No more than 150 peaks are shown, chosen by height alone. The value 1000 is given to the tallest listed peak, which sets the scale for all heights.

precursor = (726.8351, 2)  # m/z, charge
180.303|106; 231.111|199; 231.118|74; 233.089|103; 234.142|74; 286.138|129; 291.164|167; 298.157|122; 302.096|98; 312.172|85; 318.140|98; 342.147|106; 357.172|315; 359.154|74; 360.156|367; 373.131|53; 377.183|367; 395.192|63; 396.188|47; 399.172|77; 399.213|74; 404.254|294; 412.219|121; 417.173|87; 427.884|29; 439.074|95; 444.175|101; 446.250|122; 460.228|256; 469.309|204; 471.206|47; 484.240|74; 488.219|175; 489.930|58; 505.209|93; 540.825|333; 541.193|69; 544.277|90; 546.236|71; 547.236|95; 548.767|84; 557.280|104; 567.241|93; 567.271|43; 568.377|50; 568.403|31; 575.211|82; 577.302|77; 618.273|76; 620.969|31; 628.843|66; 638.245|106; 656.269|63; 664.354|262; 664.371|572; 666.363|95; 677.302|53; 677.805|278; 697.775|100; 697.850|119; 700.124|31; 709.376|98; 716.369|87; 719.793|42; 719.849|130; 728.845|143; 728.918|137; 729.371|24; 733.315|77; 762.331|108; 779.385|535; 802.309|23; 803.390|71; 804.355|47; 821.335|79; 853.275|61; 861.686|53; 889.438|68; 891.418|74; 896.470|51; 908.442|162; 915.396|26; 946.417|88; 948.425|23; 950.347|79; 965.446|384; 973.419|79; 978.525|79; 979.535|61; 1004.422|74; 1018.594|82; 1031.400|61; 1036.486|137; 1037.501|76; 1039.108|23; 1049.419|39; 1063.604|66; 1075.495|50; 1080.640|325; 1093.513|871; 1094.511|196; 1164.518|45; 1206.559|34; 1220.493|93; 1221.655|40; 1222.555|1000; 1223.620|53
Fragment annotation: b2 (231.118), y2 (234.142), y3 (291.164), int(GED) (302.096), b3-H2O (342.147), b3 (360.156), b4-H2O (399.172), y4 (404.254), b4 (417.173), b5 (488.219), b7-H2O (656.269), y6 (664.371), y13(2+) (677.302), y7 (779.385), y8-NH3 (891.418), y8 (908.442), y9-NH3 (948.425), y9 (965.446), b10-H2O (1031.400), y10 (1036.486), b10 (1049.419), y11-H2O (1075.495), y11 (1093.513), y11 iso1 (1094.511), y12 (1222.555)
Peptide: VMEGAGEDPYLGSK
Conf.: 99%
Modifications: none
Precursor mass error: -3.2 ppm
Bonds covered: 11 of 13
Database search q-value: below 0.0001
Neutral mass: 1451.656 Da

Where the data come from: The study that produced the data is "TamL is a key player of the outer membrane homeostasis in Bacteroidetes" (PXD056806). The sample derives from Flavobacterium johnsoniae. Sample conditions: medium: CYE medium. The protease used was trypsin. The peptides were measured on timsTOF Pro.